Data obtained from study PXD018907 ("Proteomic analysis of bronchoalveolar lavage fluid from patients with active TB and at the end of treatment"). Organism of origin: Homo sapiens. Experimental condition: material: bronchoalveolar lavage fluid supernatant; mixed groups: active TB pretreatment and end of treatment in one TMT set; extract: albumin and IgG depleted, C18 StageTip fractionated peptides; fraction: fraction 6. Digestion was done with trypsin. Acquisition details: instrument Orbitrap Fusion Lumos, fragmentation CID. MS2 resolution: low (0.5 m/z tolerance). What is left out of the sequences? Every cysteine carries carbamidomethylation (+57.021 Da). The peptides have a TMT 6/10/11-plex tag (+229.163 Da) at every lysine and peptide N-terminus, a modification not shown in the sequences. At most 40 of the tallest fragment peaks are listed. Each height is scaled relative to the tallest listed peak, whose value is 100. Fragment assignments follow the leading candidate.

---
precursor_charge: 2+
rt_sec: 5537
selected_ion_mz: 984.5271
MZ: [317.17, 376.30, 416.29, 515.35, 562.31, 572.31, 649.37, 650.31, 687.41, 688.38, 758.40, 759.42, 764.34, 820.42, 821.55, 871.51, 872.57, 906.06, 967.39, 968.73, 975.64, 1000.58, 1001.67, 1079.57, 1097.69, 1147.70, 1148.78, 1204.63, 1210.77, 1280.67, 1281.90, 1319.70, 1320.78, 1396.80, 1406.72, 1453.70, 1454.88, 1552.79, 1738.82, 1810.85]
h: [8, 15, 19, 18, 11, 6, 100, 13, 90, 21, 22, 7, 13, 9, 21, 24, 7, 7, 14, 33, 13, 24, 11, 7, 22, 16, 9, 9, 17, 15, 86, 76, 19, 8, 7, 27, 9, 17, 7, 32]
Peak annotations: 649.37 y(3); 687.41 b(5); 1281.90 y(9); 1319.70 b(11); 968.73 y(6); 1453.70 y(11); 1000.58 b(8); 871.51 b(7); 758.40 b(6); 1097.69 y(7); 821.55 y(5); 688.38 b(5) M+1; 1320.78 b(11) M+1; 416.29 b(2); 515.35 b(3); 1552.79 y(12); 1210.77 y(8); 1147.70 b(9); 376.30 y(1); 975.64 parent-H2O²⁺; 764.34 y(4); 650.31 y(3) M+1; 562.31 y(2); 1001.67 b(8) M+1; 1454.88 y(11) M+1; 1148.78 b(9) M+1; 1204.63 b(10); 317.17 b(1); 1396.80 y(10); 872.57 b(7) M+1; 1406.72 b(12); 759.42 b(6) M+1; 1079.57 y(7)-H2O; 572.31 b(4)
Candidate: SVVGDALEFGN(+0.98)SWK (0.99)
Formula: C84[13C]8H140N18[15N]2O27
Monoisotopic mass: 1967.0406 Da
Precursor error: -0.5 ppm
Explained intensity: 91%
Bond coverage: 13 of 13
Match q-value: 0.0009
From protein: Mucin-5B (MUC5B, Q9HC84)
Position in protein: 1043-1056
Order not shown by the fragments: none